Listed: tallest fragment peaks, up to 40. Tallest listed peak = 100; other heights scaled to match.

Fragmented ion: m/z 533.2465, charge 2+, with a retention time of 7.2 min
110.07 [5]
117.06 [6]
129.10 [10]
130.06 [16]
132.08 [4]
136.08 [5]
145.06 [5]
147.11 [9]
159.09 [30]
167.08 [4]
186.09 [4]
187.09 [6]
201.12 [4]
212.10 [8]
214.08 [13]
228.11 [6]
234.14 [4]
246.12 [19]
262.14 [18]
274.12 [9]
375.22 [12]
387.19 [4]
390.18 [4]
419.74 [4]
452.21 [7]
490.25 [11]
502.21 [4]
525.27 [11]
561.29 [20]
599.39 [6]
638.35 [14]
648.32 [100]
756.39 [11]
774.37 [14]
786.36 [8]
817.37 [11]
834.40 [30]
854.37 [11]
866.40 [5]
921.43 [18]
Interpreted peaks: a2+ = 117.06; y1-H2O+ = 129.10; b2+ = 145.06; y1+ = 147.11; imm W = 159.09; b3-H2O+ = 214.08; int. SW-CO = 246.12; y2+ = 262.14; int. SW = 274.12; y3+ = 375.22; int. SADL = 387.19; y8-H2O++ = 452.21; y4+ = 490.25; y5+ = 561.29; y6+ = 648.32; y7-NH3+ = 817.37; y7+ = 834.40; y8+ = 921.43
Top hit: GSSWSADLDK
ID confidence: firm
Alternatives: n/a
Modifications: none
Monoisotopic mass: 1064.4775 Da
Mass error: +0.9 ppm
Share of listed intensity explained: 68%
Residues the ladder does not order: G1-S2

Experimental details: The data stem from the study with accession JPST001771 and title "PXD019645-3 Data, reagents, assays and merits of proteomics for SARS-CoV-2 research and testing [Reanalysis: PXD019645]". Proteins were proteolysed with trypsin. The spectra were recorded on Orbitrap Fusion Lumos.